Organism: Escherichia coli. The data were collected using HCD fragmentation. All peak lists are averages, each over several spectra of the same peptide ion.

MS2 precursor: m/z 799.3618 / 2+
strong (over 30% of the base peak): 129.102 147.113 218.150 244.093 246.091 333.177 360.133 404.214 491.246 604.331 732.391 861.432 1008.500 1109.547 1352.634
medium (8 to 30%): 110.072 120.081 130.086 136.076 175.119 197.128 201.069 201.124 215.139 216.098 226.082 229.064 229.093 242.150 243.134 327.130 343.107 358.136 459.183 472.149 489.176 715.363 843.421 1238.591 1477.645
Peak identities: F immonium at 120.081, y1-H2O at 129.102, y1-NH3 at 130.086, y1 at 147.113, y2-NH3 at 201.124, internal NE-CO at 216.098, y2 at 218.150, internal NE-H2O at 226.082, b2-NH3 at 229.064, internal NN at 229.093, internal QL at 242.150, internal NE at 244.093, b2 at 246.091, y3 at 333.177, b3-NH3 at 343.107, internal NNE at 358.136, b3 at 360.133, y4 at 404.214, internal NNET at 459.183, b4-NH3 at 472.149, b4 at 489.176, y5 at 491.246, y6 at 604.331, y7-NH3 at 715.363, y7 at 732.391, y8-H2O at 843.421, y8 at 861.432, y9 at 1008.500, y10 at 1109.547, y11 at 1238.591, y12 at 1352.634
Putative peptide: MNNETFEQLSADAK
Reliability: very strong, 99%
Mods: none
Molecular formula: C66H104N18O26S
Monoisotopic mass: 1596.7090 Da
Protein match: Elongation factor P (efp, P0A6N4)
Position in protein: 85-98
Order not fixed by the main ion series: M1-N2